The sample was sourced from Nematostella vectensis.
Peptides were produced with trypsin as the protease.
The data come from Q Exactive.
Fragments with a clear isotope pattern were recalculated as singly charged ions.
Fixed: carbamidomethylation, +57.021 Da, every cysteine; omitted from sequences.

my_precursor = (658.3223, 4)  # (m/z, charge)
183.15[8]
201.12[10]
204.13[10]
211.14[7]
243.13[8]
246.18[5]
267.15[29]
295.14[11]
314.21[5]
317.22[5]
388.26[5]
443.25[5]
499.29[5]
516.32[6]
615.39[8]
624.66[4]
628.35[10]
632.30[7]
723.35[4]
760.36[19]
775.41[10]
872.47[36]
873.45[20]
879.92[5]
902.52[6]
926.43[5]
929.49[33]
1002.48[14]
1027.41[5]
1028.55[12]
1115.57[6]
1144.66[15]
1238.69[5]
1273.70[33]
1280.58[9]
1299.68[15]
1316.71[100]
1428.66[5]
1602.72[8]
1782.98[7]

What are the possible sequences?
FFAPHCESCKQPIVGPCVQAIGK
Match probability: 99%

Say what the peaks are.
872.47: y8, 929.49: y9, 267.15: a2, 1028.55: y10, 295.14: b2, 204.13: y2, 775.41: y7, 615.39: y6, 1602.72: b13, 516.32: y5, 388.26: y4, 499.29: y5-17, 1238.69: y12, 879.92: b15(2+), 317.22: y3, 723.35: y19(3+)

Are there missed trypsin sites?
Cleavage was missed after K10, for a total of 1.